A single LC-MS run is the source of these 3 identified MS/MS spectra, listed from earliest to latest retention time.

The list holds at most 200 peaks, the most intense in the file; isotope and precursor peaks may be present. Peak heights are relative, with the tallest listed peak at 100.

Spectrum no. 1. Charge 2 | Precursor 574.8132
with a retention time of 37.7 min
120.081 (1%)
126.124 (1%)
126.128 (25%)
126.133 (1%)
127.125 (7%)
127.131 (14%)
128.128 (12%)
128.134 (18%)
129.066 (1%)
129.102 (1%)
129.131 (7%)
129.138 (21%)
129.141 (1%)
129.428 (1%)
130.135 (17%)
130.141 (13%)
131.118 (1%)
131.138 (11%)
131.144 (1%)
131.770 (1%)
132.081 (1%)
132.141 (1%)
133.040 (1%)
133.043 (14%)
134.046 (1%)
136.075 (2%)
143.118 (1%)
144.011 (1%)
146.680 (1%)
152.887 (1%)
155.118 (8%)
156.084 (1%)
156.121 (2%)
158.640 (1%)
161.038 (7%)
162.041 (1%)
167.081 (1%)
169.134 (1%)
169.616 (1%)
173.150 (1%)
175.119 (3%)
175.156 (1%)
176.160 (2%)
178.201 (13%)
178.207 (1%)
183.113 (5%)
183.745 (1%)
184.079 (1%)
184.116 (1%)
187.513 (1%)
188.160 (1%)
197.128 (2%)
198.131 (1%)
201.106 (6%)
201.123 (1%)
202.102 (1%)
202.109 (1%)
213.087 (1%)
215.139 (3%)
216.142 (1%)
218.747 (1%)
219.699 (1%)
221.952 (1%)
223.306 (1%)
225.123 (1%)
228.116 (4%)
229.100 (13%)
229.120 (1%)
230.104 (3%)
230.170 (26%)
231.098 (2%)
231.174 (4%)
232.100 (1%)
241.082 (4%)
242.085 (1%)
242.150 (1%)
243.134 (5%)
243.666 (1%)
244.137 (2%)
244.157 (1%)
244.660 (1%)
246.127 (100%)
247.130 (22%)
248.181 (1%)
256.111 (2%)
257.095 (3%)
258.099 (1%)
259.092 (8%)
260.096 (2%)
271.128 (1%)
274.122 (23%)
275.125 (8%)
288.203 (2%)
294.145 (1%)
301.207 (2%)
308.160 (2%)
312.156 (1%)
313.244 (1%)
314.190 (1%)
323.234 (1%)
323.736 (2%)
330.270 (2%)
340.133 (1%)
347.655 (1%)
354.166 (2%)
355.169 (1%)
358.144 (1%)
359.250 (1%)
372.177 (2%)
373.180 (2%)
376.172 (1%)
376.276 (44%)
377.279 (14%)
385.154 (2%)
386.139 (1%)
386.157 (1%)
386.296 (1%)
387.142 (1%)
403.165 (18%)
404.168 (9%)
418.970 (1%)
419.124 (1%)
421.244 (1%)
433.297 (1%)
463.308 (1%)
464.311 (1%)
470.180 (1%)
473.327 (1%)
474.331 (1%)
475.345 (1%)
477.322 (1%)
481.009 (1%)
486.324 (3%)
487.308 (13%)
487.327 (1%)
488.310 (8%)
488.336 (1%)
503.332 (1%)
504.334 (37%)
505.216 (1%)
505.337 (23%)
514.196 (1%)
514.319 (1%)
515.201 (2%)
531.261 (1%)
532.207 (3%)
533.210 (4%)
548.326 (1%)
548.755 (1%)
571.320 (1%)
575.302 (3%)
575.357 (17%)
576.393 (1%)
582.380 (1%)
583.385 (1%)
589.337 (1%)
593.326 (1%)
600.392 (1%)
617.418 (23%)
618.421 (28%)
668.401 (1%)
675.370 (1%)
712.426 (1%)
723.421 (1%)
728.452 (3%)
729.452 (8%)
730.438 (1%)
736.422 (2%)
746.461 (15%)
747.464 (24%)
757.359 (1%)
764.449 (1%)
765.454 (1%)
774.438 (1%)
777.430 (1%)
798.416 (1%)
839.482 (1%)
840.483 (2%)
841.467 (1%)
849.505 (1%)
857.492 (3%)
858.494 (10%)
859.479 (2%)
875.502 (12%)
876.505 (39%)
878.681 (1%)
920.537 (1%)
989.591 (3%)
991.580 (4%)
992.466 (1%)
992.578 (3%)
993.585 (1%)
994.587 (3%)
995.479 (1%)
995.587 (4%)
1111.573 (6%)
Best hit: C(cam)LEELQK(tmt) (99%)
Molecular formula: C46[13C]4H86N11[15N]O16S
Calculated mass: 1147.6110 Da
Precursor error: +0.7 ppm
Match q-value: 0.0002
Observed mass: 1147.612 Da
Fragment annotation: 376.276 -> y1, 504.334 -> y2, 617.418 -> y3, 746.461 -> y4, 875.502 -> y5, 274.122 -> b2, 403.165 -> b3, 532.207 -> b4, 359.250 -> y1-NH3, 486.324 -> y2-H2O, 487.308 -> y2-NH3, 600.392 -> y3-NH3, 728.452 -> y4-H2O, 857.492 -> y5-H2O, 256.111 -> b2-H2O, 385.154 -> b3-H2O, 514.196 -> b4-H2O, 133.043 -> a1, 246.127 -> a2, 215.139 -> int. LE-CO, 225.123 -> int. LE-H2O, 231.098 -> int. EE-CO, 241.082 -> int. EE-H2O, 242.150 -> int. LQ, 243.134 -> int. LE, 259.092 -> int. EE, 354.166 -> int. LEE-H2O, 372.177 -> int. LEE, 230.170 -> intact tag, 126.124 -> reporter, 126.128 -> reporter, 126.133 -> reporter, 127.125 -> reporter, 127.131 -> reporter, 128.128 -> reporter, 128.134 -> reporter, 129.131 -> reporter, 129.138 -> reporter, 129.141 -> reporter, 130.135 -> reporter, 130.141 -> reporter, 131.138 -> reporter, 131.144 -> reporter, 134.046 -> a1 isotope, 216.142 -> int. LE-CO isotope, 231.174 -> intact tag isotope, 232.100 -> int. EE-CO isotope, 242.085 -> int. EE-H2O isotope, 244.137 -> int. LE isotope, 247.130 -> a2 isotope, 260.096 -> int. EE isotope, 275.125 -> b2 isotope, 355.169 -> int. LEE-H2O isotope, 377.279 -> y1 isotope, 404.168 -> b3 isotope, 487.327 -> y2-H2O isotope, 488.310 -> y2-NH3 isotope, 505.337 -> y2 isotope

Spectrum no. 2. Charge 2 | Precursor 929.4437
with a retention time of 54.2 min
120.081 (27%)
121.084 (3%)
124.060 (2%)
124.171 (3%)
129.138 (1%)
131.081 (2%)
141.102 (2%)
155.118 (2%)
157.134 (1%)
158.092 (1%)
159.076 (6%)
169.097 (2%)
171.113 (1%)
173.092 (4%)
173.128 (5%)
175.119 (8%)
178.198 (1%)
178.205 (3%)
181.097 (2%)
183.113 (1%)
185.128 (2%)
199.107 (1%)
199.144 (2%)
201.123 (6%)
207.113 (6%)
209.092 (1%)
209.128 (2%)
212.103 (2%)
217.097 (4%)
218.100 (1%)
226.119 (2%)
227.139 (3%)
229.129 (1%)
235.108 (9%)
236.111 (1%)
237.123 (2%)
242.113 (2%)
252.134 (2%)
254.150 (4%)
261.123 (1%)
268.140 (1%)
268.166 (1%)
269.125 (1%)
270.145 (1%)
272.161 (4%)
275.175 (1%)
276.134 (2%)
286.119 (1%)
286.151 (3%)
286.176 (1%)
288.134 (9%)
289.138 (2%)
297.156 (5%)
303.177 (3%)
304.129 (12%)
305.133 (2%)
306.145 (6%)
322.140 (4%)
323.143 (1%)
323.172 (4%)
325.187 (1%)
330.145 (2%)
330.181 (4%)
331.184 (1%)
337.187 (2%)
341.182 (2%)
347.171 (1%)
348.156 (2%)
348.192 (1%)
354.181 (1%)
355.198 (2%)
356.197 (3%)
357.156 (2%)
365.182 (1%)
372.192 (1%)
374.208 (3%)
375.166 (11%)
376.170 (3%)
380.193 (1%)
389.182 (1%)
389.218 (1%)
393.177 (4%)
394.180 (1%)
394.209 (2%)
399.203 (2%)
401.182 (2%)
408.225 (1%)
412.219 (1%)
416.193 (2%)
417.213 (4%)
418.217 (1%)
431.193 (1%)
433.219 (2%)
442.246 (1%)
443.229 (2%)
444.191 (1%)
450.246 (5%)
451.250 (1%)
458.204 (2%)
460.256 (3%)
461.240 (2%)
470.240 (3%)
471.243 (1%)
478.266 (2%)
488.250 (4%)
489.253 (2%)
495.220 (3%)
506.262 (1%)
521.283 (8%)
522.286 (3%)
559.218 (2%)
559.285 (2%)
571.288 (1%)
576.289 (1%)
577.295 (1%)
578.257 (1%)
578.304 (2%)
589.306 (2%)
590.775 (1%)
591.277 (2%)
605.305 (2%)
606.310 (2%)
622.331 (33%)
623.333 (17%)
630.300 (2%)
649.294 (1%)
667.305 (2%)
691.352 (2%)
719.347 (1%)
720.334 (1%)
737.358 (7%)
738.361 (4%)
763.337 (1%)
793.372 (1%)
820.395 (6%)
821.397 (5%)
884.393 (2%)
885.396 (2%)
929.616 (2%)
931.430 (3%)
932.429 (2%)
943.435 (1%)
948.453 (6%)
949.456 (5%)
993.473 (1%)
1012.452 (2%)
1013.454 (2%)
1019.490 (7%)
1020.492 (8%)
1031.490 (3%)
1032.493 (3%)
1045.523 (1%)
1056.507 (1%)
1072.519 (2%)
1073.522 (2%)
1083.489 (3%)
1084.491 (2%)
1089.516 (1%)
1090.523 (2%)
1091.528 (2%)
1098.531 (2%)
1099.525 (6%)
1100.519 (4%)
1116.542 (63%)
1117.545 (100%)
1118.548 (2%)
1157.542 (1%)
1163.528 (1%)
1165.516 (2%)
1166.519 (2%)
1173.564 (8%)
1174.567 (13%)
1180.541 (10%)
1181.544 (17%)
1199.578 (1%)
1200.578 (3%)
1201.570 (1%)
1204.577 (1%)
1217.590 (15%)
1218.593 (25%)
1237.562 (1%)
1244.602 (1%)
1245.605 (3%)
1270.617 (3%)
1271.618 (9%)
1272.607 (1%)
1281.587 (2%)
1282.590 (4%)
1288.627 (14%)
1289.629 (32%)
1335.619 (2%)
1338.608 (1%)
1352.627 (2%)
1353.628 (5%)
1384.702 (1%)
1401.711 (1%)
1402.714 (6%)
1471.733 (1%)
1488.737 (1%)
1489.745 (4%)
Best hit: ASFSLATPAQM(ox)DTAFQR (99%)
Molecular formula: C80H124N22O27S
Calculated mass: 1856.8727 Da
Precursor error: +0.1 ppm
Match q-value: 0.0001
Observed mass: 1856.873 Da
Fragment annotation: 175.119 -> y1, 303.177 -> y2, 450.246 -> y3, 521.283 -> y4, 622.331 -> y5, 737.358 -> y6, 884.393 -> y7, 1012.452 -> y8, 1083.489 -> y9, 1180.541 -> y10, 590.775 -> y10 2+, 1281.587 -> y11, 1352.627 -> y12, 159.076 -> b2, 306.145 -> b3, 393.177 -> b4, 506.262 -> b5, 577.295 -> b6, 158.092 -> y1-NH3, 286.151 -> y2-NH3, 433.219 -> y3-NH3, 605.305 -> y5-NH3, 719.347 -> y6-H2O, 720.334 -> y6-NH3, 820.395 -> y7-CH4SO, 948.453 -> y8-CH4SO, 1019.490 -> y9-CH4SO, 1116.542 -> y10-CH4SO, 1217.590 -> y11-CH4SO, 1288.627 -> y12-CH4SO, 1401.711 -> y13-CH4SO, 1488.737 -> y14-CH4SO, 288.134 -> b3-H2O, 375.166 -> b4-H2O, 488.250 -> b5-H2O, 559.285 -> b6-H2O, 365.182 -> a4, 478.266 -> a5, 252.134 -> int. ATP-H2O, 254.150 -> int. SLA-H2O, 268.166 -> int. LAT-H2O, 270.145 -> int. ATP, 272.161 -> int. SLA, 286.176 -> int. LAT, 297.156 -> int. PAQ, 304.129 -> int. SFS-H2O, 322.140 -> int. SFS, 330.181 -> int. FSL-H2O, 341.182 -> int. ATPA, 347.171 -> int. AFQ, 348.192 -> int. FSL, 444.191 -> int. PAQM(ox), 559.218 -> int. PAQM(ox)D, 120.081 -> imm. F, 129.138 -> reporter, 121.084 -> imm. F isotope, 289.138 -> b3-H2O isotope, 305.133 -> int. SFS-H2O isotope, 323.143 -> int. SFS isotope, 331.184 -> int. FSL-H2O isotope, 376.170 -> b4-H2O isotope, 394.180 -> b4 isotope, 451.250 -> y3 isotope, 489.253 -> b5-H2O isotope, 522.286 -> y4 isotope, 623.333 -> y5 isotope, 738.361 -> y6 isotope, 821.397 -> y7-CH4SO isotope, 885.396 -> y7 isotope, 949.456 -> y8-CH4SO isotope, 1013.454 -> y8 isotope, 1020.492 -> y9-CH4SO isotope, 1084.491 -> y9 isotope

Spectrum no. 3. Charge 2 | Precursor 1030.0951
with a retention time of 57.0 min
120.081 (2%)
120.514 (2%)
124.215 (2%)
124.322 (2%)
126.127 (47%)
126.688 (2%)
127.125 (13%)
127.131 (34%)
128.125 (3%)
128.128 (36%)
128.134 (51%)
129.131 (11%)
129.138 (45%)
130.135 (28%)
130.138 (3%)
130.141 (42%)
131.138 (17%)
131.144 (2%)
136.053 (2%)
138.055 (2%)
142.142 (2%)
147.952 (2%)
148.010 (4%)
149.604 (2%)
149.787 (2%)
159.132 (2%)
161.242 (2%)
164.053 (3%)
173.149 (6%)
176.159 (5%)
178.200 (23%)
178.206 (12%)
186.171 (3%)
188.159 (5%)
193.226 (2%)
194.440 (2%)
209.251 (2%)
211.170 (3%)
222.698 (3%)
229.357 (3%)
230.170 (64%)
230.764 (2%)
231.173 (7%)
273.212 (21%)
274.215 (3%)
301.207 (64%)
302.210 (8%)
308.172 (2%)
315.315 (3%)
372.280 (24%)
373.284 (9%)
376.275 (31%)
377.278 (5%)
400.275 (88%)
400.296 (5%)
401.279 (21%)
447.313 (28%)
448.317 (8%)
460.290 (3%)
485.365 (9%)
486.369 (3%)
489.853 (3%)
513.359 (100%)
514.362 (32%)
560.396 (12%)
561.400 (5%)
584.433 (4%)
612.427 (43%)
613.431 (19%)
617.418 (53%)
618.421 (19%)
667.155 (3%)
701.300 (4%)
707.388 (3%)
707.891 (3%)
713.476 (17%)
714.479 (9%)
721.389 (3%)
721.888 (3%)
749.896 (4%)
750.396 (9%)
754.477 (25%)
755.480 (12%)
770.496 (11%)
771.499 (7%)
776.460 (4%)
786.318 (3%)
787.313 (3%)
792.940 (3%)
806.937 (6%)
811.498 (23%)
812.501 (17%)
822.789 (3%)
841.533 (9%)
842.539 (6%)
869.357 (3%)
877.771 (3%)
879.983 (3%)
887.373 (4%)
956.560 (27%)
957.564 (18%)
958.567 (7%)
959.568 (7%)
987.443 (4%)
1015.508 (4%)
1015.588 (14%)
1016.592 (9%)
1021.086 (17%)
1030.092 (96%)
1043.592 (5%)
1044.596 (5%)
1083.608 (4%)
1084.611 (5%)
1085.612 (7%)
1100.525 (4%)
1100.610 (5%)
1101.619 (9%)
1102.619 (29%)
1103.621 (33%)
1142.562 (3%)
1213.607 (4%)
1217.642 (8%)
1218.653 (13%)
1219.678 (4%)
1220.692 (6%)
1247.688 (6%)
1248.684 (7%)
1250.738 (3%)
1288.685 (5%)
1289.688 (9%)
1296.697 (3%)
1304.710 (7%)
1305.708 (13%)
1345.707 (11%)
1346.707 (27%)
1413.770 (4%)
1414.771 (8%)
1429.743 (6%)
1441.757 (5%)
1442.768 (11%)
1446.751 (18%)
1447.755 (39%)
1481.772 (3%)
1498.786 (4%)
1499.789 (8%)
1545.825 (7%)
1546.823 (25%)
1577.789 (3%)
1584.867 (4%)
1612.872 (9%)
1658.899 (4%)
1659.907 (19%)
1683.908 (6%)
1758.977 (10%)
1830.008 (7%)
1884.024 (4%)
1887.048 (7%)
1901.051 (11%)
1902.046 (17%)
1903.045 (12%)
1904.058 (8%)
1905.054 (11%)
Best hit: (tmt)-AVLVTGADSGFGHGLAK(tmt) isolated at M+1 (99%)
Molecular formula: C87[13C]8H154N22[15N]2O26
Calculated mass: 2057.1675 Da
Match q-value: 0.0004
Observed mass: 2058.176 Da (M+1 peak)
Fragment annotation: 376.275 -> y1, 447.313 -> y2, 560.396 -> y3, 617.418 -> y4, 754.477 -> y5, 811.498 -> y6, 1015.588 -> y8, 1102.619 -> y9, 1217.642 -> y10, 1288.685 -> y11, 1345.707 -> y12, 1446.751 -> y13, 1545.825 -> y14, 1658.899 -> y15, 301.207 -> b1, 400.275 -> b2, 513.359 -> b3, 612.427 -> b4, 713.476 -> b5, 770.496 -> b6, 841.533 -> b7, 956.560 -> b8, 1043.592 -> b9, 1100.610 -> b10, 1247.688 -> b11, 1304.710 -> b12, 1441.757 -> b13, 721.389 -> b13 2+, 1498.786 -> b14, 749.896 -> b14 2+, 1084.611 -> y9-H2O, 273.212 -> a1, 372.280 -> a2, 485.365 -> a3, 584.433 -> a4, 1413.770 -> a13, 1021.086 -> precursor-NH3 2+, 308.172 -> int. HGL, 120.081 -> imm. F, 230.170 -> intact tag, 126.127 -> reporter, 127.125 -> reporter, 127.131 -> reporter, 128.125 -> reporter, 128.128 -> reporter, 128.134 -> reporter, 129.131 -> reporter, 129.138 -> reporter, 130.135 -> reporter, 130.138 -> reporter, 130.141 -> reporter, 131.138 -> reporter, 131.144 -> reporter, 231.173 -> intact tag isotope, 274.215 -> a1 isotope, 302.210 -> b1 isotope, 373.284 -> a2 isotope, 377.278 -> y1 isotope, 401.279 -> b2 isotope, 448.317 -> y2 isotope, 486.369 -> a3 isotope, 514.362 -> b3 isotope, 561.400 -> y3 isotope, 613.431 -> b4 isotope, 618.421 -> y4 isotope, 714.479 -> b5 isotope, 721.888 -> b13 2+ isotope, 750.396 -> b14 2+ isotope, 755.480 -> y5 isotope, 771.499 -> b6 isotope, 812.501 -> y6 isotope, 842.539 -> b7 isotope, 957.564 -> b8 isotope, 958.567 -> b8 2nd isotope, 959.568 -> b8 3rd isotope, 1016.592 -> y8 isotope, 1044.596 -> b9 isotope, 1085.612 -> y9-H2O isotope, 1101.619 -> b10 isotope, 1103.621 -> y9 isotope, 1218.653 -> y10 isotope, 1248.684 -> b11 isotope, 1289.688 -> y11 isotope, 1305.708 -> b12 isotope, 1346.707 -> y12 isotope, 1414.771 -> a13 isotope, 1442.768 -> b13 isotope, 1447.755 -> y13 isotope, 1499.789 -> b14 isotope, 1546.823 -> y14 isotope, 1659.907 -> y15 isotope

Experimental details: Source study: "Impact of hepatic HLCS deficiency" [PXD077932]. Species sampled: Mus musculus. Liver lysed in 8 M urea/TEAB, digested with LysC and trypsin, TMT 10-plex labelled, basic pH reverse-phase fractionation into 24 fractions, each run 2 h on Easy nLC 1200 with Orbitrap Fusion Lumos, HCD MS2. The sample: run type: fraction series; material: liver; genotype: Hlcs floxed; time: 24 h fasted; tmt mix: eGFP-injected control and iCre-injected Hlcs liver knockout; fraction: 11. Digest: trypsin. Precursors were fragmented using HCD; instrument: Orbitrap Fusion Lumos.